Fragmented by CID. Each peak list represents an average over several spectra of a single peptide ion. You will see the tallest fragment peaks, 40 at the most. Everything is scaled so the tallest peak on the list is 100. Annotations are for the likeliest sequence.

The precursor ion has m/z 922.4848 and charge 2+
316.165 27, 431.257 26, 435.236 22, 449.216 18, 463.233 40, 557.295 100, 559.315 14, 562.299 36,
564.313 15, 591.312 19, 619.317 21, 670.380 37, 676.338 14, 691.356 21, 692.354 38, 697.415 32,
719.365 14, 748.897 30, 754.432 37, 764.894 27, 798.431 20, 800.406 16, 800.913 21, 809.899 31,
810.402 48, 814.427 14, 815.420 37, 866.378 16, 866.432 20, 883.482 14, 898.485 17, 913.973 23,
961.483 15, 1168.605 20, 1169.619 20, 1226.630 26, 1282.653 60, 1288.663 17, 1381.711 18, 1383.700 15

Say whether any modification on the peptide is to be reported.
No, none to report.

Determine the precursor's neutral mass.
1842.955 Da [(m/z − 1.00728) × 2].

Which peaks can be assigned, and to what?
m/z 316.165: b3+
m/z 435.236: a4+
m/z 449.216: int(MAFV)
m/z 463.233: b4+
m/z 562.299: b5+
m/z 619.317: b6+
m/z 676.338: b7+
m/z 691.356: y15++
m/z 697.415: y7+
m/z 754.432: y8+
m/z 764.894: y16++
m/z 800.406: y17++
m/z 800.913: y17++ M+1
m/z 883.482: y9+
m/z 913.973: precursor-NH3++
m/z 961.483: b10+
m/z 1168.605: y12+
m/z 1169.619: y12+ M+1
m/z 1282.653: y14+
m/z 1381.711: y15+

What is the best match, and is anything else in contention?
IMAFVGGPSTEGPGPIVSK [near certain]

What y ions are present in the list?
y7, y8, y9, y12, y14, y15, y16 and y17.

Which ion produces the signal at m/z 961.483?
The peak at m/z 961.483 is b10+: the first 10 residues (IMAFVGGPST), charge 1+.

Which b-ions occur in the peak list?
b3, b4, b5, b6, b7 and b10.